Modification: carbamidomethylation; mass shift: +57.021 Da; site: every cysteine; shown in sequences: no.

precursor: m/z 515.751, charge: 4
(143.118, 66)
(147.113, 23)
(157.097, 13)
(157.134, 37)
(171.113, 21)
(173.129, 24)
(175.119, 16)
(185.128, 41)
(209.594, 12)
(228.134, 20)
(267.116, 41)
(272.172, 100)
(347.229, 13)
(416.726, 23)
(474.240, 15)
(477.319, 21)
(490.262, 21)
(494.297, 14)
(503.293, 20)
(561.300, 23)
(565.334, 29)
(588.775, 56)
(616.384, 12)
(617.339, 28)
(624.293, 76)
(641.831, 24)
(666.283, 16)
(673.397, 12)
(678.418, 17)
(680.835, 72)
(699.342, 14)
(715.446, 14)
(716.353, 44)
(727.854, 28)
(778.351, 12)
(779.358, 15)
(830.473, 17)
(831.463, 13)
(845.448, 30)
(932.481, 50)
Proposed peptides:
  LNYGSAGN(deam)GSSHHLAGELFK (moderate, 75%)
  another sequence or form (very low, 25%)
Peak annotations:
| m/z | ion |
|---|---|
| 147.113 | y1 |
| 641.831 | y12^2 |
| 699.342 | y13^2 |
| 727.854 | y14^2 |
| 228.134 | b2 |

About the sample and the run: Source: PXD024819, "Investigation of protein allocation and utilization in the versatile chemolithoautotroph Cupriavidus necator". The analysed material came from Cupriavidus necator H16. Recorded for this sample: strain: H16 (DSM 428); genome: GCA_000009285.2; material: whole cells; setting: chemostat steady state; medium: minimal medium, ammonium limitation (fructose carbon source); dilution rate: 0.20 per hour. Proteins were subjected to digestion with trypsin. Instrument: Q Exactive HF; fragmentation: HCD.